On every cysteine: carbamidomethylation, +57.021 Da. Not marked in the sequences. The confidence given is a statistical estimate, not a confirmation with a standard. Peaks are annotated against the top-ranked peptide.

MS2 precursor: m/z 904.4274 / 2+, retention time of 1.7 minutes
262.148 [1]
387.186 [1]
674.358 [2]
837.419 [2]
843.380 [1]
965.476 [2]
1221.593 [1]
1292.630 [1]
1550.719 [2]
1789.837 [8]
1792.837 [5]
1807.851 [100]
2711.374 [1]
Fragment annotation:
ion	m/z
y(2)	262.15
y(6)	674.36
y(7)	837.42
y(8)	965.48
y(10)	1221.59
y(11)	1292.63
y(13)	1550.72
b(3)	387.19
b(7)	843.38
precursor	1807.85
Proposed sequence: EKEEAQQQYNQAVSR [0.90]
Modifications: none | Theoretical neutral mass: 1806.8497 Da | Mass error: -5.2 ppm | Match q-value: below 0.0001 | Precursor neutral mass: 1806.840 Da

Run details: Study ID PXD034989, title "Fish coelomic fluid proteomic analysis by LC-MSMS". Cleavage enzyme: trypsin. Instrument of acquisition: timsTOF Pro.